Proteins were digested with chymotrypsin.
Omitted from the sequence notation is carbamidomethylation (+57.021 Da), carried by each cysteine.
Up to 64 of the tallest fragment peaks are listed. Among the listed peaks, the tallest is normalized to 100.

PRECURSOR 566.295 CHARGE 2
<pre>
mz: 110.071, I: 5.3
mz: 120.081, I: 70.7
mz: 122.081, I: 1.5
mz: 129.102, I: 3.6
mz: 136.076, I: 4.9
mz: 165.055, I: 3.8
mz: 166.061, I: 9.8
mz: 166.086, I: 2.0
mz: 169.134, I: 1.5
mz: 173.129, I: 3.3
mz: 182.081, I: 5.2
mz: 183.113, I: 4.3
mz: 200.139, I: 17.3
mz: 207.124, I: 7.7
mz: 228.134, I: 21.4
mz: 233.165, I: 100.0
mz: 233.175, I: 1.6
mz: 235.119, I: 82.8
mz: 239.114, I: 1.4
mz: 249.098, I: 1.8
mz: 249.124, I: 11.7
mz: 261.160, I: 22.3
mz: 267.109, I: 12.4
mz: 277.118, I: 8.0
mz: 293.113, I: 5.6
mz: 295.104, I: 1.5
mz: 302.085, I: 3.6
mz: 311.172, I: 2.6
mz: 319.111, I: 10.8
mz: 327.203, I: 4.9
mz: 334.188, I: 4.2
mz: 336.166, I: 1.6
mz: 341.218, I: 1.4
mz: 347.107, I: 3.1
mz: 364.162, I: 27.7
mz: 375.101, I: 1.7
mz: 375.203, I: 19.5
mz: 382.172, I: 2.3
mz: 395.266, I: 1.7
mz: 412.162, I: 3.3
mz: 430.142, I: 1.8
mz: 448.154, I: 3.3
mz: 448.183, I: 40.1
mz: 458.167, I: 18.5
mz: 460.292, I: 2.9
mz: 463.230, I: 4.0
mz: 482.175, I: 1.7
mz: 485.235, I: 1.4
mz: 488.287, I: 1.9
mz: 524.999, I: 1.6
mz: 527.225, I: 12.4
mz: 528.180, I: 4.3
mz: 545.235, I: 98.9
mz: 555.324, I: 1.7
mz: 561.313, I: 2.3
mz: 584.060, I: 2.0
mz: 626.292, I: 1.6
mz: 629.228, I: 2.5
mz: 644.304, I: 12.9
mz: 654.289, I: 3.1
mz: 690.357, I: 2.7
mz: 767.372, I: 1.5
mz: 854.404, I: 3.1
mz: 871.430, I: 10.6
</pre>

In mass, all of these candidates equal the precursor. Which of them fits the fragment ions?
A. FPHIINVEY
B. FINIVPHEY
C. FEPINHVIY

Answer: B

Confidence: 99%
Assigned peaks:
110.071  H immonium
120.081  F immonium
136.076  Y immonium
182.081  y1
200.139  internal IN-CO
207.124  internal PH-CO
228.134  internal IN
233.165  a2
235.119  internal PH
239.114  internal HE-CO
249.098  internal HE-H2O
261.160  b2
267.109  internal HE
293.113  y2-H2O
327.203  internal NIV
334.188  internal VPH
341.218  internal INI
364.162  internal PHE
375.203  b3
448.183  y3
460.292  a4
463.230  internal VPHE
488.287  b4
527.225  y4-H2O
545.235  y4
626.292  y5-H2O
644.304  y5
854.404  y7-NH3
871.430  y7